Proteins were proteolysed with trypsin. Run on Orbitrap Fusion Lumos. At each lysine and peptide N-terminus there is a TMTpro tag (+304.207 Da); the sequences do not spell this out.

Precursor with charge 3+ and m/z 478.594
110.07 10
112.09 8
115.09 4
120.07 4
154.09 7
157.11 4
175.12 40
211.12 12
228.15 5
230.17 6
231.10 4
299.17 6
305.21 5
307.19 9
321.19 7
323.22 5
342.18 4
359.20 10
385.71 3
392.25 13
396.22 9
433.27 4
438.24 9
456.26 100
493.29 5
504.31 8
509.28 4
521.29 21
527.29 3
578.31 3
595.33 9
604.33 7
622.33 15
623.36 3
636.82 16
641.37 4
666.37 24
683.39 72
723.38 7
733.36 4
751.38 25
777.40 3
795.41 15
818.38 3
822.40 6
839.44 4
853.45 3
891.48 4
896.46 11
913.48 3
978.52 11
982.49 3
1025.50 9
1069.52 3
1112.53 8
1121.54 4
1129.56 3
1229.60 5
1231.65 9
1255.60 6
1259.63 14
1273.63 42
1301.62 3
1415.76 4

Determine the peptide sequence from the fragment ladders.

The precursor at m/z 478.594 with charge 3+ has a neutral mass of 1432.760 Da.

Start at 19.018 (water plus a proton) and follow the y series from the C-terminus:
y1 175.12: +156.10 = R
y3 359.20: +184.08 = a gap that may be P + S (this step gives no order)
y4 456.26: +97.06 = P
y6 683.39: +227.13 = a gap that may be A + R, or L/I + N, or Q + V (this step gives no order)
y8 913.48: +230.09 = a gap that may be E + T, or M + V (this step gives no order)
From the last y ion to the intact peptide (MH+): 520.29 = a gap that may be C + L/I, or D + T, or E + S, after taking off the terminal +304.21 (this step gives no order)

b-ion ladder, read starting at the N-terminus, from a single proton (1.007):
b1 392.25: +391.24 = S with the terminal +304.21
b2 521.29: +129.04 = E
b3 622.33: +101.04 = T
b4 751.38: +129.05 = E
b6 978.52: +227.14 = a gap that may be A + R, or L/I + N, or Q + V (this step gives no order)

Together the steps give SETE[gap 227.14]P[gap 184.08]R, with each open stretch written as its mass.

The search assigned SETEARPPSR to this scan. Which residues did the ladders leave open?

- AR: calculated 227.138, observed 227.14
- PS: calculated 184.085, observed 184.08
The peptide's calculated mass is 1432.759 Da.

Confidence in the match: almost certain
Fragment matches:
175.12,y1
359.20,y3
456.26,y4
683.39,y6
913.48,y8
392.25,b1
521.29,b2
622.33,b3
751.38,b4
978.52,b6
157.11,y1-H2O
342.18,y3-NH3
438.24,y4-H2O
595.33,y5-NH3
666.37,y6-NH3
795.41,y7-NH3
896.46,y8-NH3
1025.50,y9-NH3
604.33,b3-H2O
733.36,b4-H2O
493.29,a2
723.38,a4
228.15,internal-AR
231.10,internal-ET
112.09,immonium R-NH3
305.21,cleaved tag